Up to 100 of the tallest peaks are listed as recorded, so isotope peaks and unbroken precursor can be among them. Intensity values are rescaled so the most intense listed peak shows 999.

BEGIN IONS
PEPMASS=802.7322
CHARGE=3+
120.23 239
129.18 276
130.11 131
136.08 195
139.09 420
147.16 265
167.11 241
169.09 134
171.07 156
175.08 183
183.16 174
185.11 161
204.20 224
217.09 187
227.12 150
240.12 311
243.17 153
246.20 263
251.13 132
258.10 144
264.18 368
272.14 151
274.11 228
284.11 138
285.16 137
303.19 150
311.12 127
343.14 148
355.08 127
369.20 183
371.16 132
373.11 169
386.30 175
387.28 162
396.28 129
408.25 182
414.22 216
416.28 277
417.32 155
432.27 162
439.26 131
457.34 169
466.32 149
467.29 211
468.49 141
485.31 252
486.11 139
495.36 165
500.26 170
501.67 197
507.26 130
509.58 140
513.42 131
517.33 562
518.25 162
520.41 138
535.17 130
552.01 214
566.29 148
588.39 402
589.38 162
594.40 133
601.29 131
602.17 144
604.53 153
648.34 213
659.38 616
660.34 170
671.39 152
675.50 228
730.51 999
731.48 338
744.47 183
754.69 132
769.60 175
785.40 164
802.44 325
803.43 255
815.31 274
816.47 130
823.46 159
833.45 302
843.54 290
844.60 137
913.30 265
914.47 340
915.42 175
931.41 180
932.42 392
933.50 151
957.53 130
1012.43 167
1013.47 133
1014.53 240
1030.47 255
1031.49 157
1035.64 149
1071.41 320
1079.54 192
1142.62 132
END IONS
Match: EQAS[+79.9663]HLGGAVFSGAGNIAAATGLVK
Probability: 99%
Modified residues: phosphorylation on S4
Formula: C101H165N30O36P
Calculated mass: 2405.1740 Da
Precursor mass error: +0.3 ppm
Share of listed intensity explained: 38%
From protein: Beta-synuclein (Sncb, Q91ZZ3)
Protein positions: 60-84
Precursor neutral mass: 2405.175 Da
Fragment assignments: immonium F at 120.23 | y1 at 147.16 | b2-H2O at 240.12 | y2 at 246.20 | b2 at 258.10 | b3-H2O at 311.12 | y4 at 416.28 | b9++ at 466.32 | y5 at 517.33 | y5 isotope at 518.25 | y6 at 588.39 | b6-H3PO4 at 648.34 | y7 at 659.38 | y7 isotope at 660.34 | y8 at 730.51 | y8 isotope at 731.48 | b9-H3PO4 at 833.45 | y9 at 843.54 | y9 isotope at 844.60 | b9 at 931.41 | b10-H3PO4 at 932.42 | b10-H3PO4 isotope at 933.50 | y10 at 957.53 | b10-H2O at 1012.43 | y11 at 1014.53 | b10 at 1030.47 | b10 isotope at 1031.49 | b11-H3PO4 at 1079.54 | y13 at 1142.62

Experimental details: organism=Mus musculus. Spectrometer: Orbitrap Fusion Lumos. Low-resolution MS/MS; allow 0.5 m/z on fragment masses.